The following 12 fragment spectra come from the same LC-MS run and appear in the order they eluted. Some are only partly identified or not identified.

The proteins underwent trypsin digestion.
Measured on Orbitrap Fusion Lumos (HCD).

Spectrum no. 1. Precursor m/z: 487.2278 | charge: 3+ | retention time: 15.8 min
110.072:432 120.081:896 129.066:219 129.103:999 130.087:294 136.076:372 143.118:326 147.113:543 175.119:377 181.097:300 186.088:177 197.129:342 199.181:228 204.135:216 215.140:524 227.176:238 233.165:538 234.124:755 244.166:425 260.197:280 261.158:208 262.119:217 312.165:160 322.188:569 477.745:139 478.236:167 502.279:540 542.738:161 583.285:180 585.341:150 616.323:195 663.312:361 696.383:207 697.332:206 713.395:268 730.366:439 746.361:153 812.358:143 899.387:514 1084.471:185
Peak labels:
m/z 110.072: H immonium
m/z 120.081: F immonium
m/z 129.103: y1-H2O
m/z 130.087: y1-NH3
m/z 147.113: y1
m/z 234.124: a2
m/z 244.166: y2
m/z 262.119: b2
m/z 478.236: y4-H2O
m/z 542.738: y10^2
m/z 583.285: y5
m/z 697.332: y6
m/z 812.358: y7
m/z 899.387: y8
m/z 1084.471: y10
Putative peptide: NFIGQSDNSDHPK via the M+1 peak
Confidence: 0.99
Runners-up: none in contention
Measured neutral mass: 1458.662 Da (M+1 peak)
Order not shown by the fragments: N1-F2, G4-Q5, S9-H11

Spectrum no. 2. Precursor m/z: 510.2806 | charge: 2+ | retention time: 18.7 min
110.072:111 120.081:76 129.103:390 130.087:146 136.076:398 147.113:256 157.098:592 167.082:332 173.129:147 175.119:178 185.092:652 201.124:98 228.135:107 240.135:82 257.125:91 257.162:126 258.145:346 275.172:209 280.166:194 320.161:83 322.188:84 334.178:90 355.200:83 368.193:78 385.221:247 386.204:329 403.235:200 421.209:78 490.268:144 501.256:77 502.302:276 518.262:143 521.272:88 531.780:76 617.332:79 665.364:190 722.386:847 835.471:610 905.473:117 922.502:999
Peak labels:
m/z 129.103: y1-H2O
m/z 130.087: y1-NH3
m/z 136.076: Y immonium
m/z 147.113: y1
m/z 157.098: a2
m/z 167.082: b2-H2O
m/z 173.129: int(SL-CO)
m/z 185.092: b2
m/z 201.124: int(SL)
m/z 228.135: int(VQ)
m/z 257.125: int(QQ)
m/z 257.162: y2-H2O
m/z 258.145: y2-NH3
m/z 275.172: y2
m/z 280.166: b3-H2O
m/z 320.161: int(GYV)
m/z 334.178: int(LGY)
m/z 355.200: b4
m/z 385.221: y3-H2O
m/z 386.204: y3-NH3
m/z 403.235: y3
m/z 421.209: int(SLGY)
m/z 490.268: a5
m/z 502.302: y4
m/z 518.262: b5
m/z 617.332: b6
m/z 665.364: y5
m/z 722.386: y6
m/z 835.471: y7
m/z 905.473: y8-NH3
m/z 922.502: y8
Putative peptide: PSLGYVQQK
Confidence: 0.99
Runners-up: none in contention
Error: +1.9 ppm
Measured neutral mass: 1018.547 Da
Order not shown by the fragments: none

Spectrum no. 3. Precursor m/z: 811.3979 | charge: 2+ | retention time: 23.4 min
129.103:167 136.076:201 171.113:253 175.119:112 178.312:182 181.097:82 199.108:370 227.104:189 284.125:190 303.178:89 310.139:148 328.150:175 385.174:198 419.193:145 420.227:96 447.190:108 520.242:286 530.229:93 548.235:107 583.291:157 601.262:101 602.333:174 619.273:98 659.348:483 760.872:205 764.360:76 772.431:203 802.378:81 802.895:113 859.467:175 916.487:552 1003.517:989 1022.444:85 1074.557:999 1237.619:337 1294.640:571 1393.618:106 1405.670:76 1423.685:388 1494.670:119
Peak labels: nothing assigned
Putative peptide: no confident match
Measured neutral mass: 1620.781 Da

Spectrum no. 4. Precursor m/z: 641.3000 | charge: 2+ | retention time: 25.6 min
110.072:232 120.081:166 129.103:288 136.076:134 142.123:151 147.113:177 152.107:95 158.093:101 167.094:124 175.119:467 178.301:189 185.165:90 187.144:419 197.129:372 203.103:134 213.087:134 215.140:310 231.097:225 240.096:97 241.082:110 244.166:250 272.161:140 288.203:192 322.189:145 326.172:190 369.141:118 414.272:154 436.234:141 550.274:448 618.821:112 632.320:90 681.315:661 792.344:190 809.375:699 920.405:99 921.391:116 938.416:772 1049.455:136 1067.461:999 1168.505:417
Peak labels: nothing assigned
Putative peptide: none found
Measured neutral mass: 1280.585 Da

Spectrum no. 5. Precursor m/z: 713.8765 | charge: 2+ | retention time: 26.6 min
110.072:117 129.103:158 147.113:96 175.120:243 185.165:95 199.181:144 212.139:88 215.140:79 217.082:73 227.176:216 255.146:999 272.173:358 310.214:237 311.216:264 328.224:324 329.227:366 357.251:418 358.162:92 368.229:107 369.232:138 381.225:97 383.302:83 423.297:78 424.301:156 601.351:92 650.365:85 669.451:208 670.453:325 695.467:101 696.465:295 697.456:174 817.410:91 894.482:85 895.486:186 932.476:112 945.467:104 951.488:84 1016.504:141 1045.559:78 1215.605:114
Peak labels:
m/z 110.072: H immonium
m/z 129.103: y1-H2O
m/z 147.113: y1
m/z 217.082: b2
m/z 381.225: y3
m/z 650.365: y6
m/z 894.482: y8
m/z 895.486: y8 M+1
Putative peptide: TDITTPFPATPHK via the M+1 peak
Confidence: 0.75
Runners-up: something unlisted (prob. 0.25)
Measured neutral mass: 1425.738 Da (M+1 peak)

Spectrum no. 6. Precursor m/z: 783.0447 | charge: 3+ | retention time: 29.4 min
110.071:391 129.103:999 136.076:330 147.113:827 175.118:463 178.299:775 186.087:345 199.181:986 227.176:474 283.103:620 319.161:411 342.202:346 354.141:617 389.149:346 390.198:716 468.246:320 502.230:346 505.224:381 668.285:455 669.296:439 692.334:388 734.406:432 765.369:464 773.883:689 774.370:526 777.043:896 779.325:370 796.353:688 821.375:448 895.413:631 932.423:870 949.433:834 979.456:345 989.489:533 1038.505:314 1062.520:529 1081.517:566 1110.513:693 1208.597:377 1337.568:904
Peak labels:
m/z 129.103: y1-H2O
m/z 136.076: Y immonium
m/z 147.113: y1
m/z 186.087: b2
m/z 283.103: b3-NH3
m/z 319.161: y3
m/z 354.141: b4-NH3
m/z 390.198: y4
m/z 505.224: y5
m/z 668.285: y6
m/z 777.043: prec-H2O^3
m/z 779.325: y7-NH3
m/z 796.353: y7
m/z 895.413: y8
m/z 979.456: b17^2
m/z 1081.517: y19^2
m/z 1110.513: y10
Putative peptide: QGNAVE[+14.0157]RPEIESQVQYDAGDK
Confidence: 0.10
Runners-up: QGNAVERPE[+14.0157]IESQVQYDAGDK (prob. 0.10); QGNAVERPEIE[+14.0157]SQVQYDAGDK (prob. 0.10); QGNAVER[+14.0157]PEIESQVQYDAGDK (prob. 0.10); something unlisted (prob. 0.60)
Positional isomers that this scan does not fully resolve.
Measured neutral mass: 2346.112 Da

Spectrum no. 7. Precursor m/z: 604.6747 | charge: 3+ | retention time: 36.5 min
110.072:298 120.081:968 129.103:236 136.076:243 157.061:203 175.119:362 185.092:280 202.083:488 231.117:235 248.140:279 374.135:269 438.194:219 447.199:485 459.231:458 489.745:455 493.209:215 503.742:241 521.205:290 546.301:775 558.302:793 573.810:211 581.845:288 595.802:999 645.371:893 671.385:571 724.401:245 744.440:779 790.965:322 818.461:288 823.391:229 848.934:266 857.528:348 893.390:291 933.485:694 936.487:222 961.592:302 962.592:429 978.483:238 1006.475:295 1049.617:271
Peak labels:
m/z 175.119: y1
m/z 438.194: b4-H2O
m/z 546.301: y5
m/z 645.371: y6
m/z 724.401: int(PQKEQI)
m/z 744.440: y7
m/z 790.965: y14^2
m/z 823.391: b7-H2O
m/z 857.528: y8
m/z 936.487: b8-H2O
Putative peptide: ETPQKEQILVVNLSGR via the M+1 peak
Confidence: 0.90
Runners-up: none in contention
Measured neutral mass: 1811.002 Da (M+1 peak)
Order not shown by the fragments: E1-T2, P3-I8, N12-G15

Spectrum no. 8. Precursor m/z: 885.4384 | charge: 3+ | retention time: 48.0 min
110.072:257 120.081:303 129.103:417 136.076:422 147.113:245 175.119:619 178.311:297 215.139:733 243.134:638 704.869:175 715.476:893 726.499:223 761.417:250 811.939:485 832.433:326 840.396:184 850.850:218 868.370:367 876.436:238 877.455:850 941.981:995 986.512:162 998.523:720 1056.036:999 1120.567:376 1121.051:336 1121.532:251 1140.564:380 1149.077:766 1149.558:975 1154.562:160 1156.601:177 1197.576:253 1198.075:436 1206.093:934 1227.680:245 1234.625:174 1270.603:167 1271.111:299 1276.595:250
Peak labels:
m/z 110.072: H immonium
m/z 175.119: y1
m/z 215.139: a2
m/z 243.134: b2
m/z 704.869: y11^2
m/z 761.417: y12^2
m/z 811.939: y13^2
m/z 877.455: y14^2
m/z 941.981: y15^2
m/z 998.523: y16^2
m/z 1056.036: y17^2
m/z 1120.567: y18^2
m/z 1140.564: y19-NH3^2
m/z 1149.077: y19^2
m/z 1149.558: y9-H2O
m/z 1197.576: y20-NH3^2
m/z 1198.075: y20-NH3^2 M+1
m/z 1206.093: y20^2
m/z 1270.603: y21^2
m/z 1271.111: y21^2 M+1
Putative peptide: LENGEDLEMTIQLREEIAEQHR via the M+1 peak
Confidence: 0.99
Runners-up: none in contention
Measured neutral mass: 2653.293 Da (M+1 peak)
Order not shown by the fragments: Q12-H21

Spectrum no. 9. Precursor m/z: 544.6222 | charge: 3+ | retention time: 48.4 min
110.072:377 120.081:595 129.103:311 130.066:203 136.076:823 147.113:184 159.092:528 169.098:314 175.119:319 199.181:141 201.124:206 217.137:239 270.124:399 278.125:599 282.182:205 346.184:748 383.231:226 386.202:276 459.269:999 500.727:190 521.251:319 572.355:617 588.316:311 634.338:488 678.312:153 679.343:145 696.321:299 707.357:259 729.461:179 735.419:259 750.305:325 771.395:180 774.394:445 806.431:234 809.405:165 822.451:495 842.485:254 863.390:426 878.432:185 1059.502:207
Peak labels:
m/z 136.076: Y immonium
m/z 159.092: b3^2
m/z 175.119: y1
m/z 201.124: int(IS)
m/z 346.184: y3
m/z 459.269: y4
m/z 521.251: b9-H2O^2
m/z 572.355: y5
m/z 634.338: b11-H2O^2
m/z 678.312: b6-H2O
m/z 696.321: b6
m/z 735.419: y6
m/z 809.405: b7
m/z 822.451: y7
m/z 878.432: b8-H2O
m/z 1059.502: b9
Putative peptide: SKTDTYISYLIGNR via the M+1 peak
Confidence: 0.99
Runners-up: none in contention
Measured neutral mass: 1630.845 Da (M+1 peak)
Order not shown by the fragments: S1-T3, D4-Y6, G12-N13

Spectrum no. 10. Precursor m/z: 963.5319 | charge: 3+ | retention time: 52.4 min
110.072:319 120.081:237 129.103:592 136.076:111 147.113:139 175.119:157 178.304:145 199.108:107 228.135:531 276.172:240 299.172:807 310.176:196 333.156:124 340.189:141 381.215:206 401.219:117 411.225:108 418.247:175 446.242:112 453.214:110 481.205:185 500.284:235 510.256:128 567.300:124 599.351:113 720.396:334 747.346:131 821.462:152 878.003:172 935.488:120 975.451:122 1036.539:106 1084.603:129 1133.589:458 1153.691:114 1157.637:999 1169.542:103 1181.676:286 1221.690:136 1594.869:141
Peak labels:
m/z 120.081: F immonium
m/z 129.103: y1-H2O
m/z 136.076: Y immonium
m/z 147.113: y1
m/z 199.108: int(PT)
m/z 228.135: b2
m/z 276.172: int(FK)
m/z 299.172: b3
m/z 310.176: y2
m/z 333.156: int(NAF)
m/z 340.189: int(PLE)
m/z 381.215: y3
m/z 411.225: y7^2
m/z 418.247: a4
m/z 446.242: b4
m/z 510.256: y4
m/z 567.300: y11^2
m/z 720.396: y6
m/z 821.462: b15^2
m/z 878.003: b16^2
m/z 935.488: y9
m/z 1036.539: y10
m/z 1084.603: b21^2
m/z 1133.589: y11
m/z 1157.637: y22^2
m/z 1221.690: y23^2
Putative peptide: INAFKPTAERPFVLGLPTGGTPLEAYK via the M+1 peak
Confidence: 0.99
Runners-up: none in contention
Measured neutral mass: 2887.574 Da (M+1 peak)
Order not shown by the fragments: I1-N2, P6-G15, P22-L23

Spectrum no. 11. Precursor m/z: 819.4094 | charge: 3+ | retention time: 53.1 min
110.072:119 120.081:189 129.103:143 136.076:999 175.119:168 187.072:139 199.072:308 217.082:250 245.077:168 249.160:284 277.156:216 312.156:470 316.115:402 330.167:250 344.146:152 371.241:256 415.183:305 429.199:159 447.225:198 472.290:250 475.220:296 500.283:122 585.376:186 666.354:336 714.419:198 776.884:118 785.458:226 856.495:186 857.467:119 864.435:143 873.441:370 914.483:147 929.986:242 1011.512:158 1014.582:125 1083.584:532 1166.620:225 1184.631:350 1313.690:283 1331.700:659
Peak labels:
m/z 120.081: F immonium
m/z 136.076: Y immonium
m/z 175.119: y1
m/z 199.072: b2-H2O
m/z 217.082: b2
m/z 249.160: int(LY-CO)
m/z 277.156: int(LY)
m/z 312.156: b3-H2O
m/z 330.167: b3
m/z 371.241: y3
m/z 472.290: y4
m/z 475.220: b4-H2O
m/z 585.376: y5
m/z 714.419: y6
m/z 785.458: y7
m/z 856.495: y8
m/z 1083.584: y11-H2O
Putative peptide: ESLYLAD[+57.0215]EVFMSGTAAEITPVR
Confidence: 0.15
Runners-up: ESLYLADEVFM[+57.0215]SGTAAEITPVR (prob. 0.10); ESLYLADE[+57.0215]VFMSGTAAEITPVR (prob. 0.10); something unlisted (prob. 0.65)
Positional isomers that this scan does not fully resolve.
Measured neutral mass: 2455.206 Da

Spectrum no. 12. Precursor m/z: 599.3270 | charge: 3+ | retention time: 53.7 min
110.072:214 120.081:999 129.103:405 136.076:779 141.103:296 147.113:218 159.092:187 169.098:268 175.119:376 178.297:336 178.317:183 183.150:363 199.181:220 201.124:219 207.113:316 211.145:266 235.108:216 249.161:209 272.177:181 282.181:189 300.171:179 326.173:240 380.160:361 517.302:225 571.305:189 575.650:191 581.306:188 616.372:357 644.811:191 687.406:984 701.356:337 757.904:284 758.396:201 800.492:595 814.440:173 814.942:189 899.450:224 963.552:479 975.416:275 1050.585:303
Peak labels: nothing assigned
Putative peptide: unknown
Measured neutral mass: 1794.959 Da